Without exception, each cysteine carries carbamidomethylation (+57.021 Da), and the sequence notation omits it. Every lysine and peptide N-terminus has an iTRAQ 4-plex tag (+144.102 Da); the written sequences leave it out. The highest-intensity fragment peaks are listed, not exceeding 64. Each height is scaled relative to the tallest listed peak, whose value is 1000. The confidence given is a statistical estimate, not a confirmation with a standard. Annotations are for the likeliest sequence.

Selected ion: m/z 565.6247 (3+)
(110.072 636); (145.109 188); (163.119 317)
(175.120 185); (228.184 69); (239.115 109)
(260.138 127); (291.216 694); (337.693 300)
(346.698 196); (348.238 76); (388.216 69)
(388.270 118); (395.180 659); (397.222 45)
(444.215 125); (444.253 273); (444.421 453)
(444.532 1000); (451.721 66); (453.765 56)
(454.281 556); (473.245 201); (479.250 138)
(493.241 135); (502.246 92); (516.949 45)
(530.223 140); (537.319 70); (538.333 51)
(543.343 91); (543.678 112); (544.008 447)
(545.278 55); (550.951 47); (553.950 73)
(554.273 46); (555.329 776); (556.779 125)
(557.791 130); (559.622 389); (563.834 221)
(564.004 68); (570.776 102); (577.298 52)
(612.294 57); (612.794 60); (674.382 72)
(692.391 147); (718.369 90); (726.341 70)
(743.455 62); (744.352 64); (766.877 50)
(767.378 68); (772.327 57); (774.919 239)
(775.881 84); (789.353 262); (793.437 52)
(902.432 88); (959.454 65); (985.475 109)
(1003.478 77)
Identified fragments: 110.072 -> immonium H, 145.109 -> intact tag, 239.115 -> internal-TH, 260.138 -> b1, 291.216 -> y1, 337.693 -> y4-H2O^2, 346.698 -> y4^2, 388.216 -> y5-H2O^2, 395.180 -> b5^2, 397.222 -> y5^2, 451.721 -> b6^2, 453.765 -> y6^2, 454.281 -> y2, 479.250 -> y10^3, 493.241 -> b7-H2O^2, 502.246 -> b7^2, 530.223 -> internal-ERED, 537.319 -> y3-H2O, 545.278 -> b3, 555.329 -> y3, 559.622 -> precursor-H2O^3, 570.776 -> b8^2, 612.294 -> b9-H2O^2, 612.794 -> b9-H2O^2+i, 674.382 -> y4-H2O, 692.391 -> y4, 718.369 -> y10^2, 772.327 -> b5-NH3, 789.353 -> b5, 793.437 -> y5, 902.432 -> b6, 985.475 -> b7-H2O, 1003.478 -> b7
Shortlist:
* DEREDITHTYK (99%)
Modified residues: only the fixed ones; Formula: C67[13C]6H115N19[15N]2O25; Monoisotopic mass: 1693.8515 Da; Precursor error: +0.5 ppm; Share of listed intensity explained: 57%; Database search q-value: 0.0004; From protein: Protein-glutamine gamma-glutamyltransferase 2 (TGM2, P21980); Residues: 434-444; Neutral mass: 1693.852 Da; Order not shown by the fragments: E2-R3, E4-D5

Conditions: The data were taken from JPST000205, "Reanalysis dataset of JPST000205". The sample was prepared from Homo sapiens. Sample conditions: strain: HCT116; material: cells; health: colorectal cancer; itraq mix: metastatic clone (116, 117) vs non-metastatic parent clone (114, 115). The digesting enzyme was trypsin. Which instrument? LTQ Orbitrap Velos.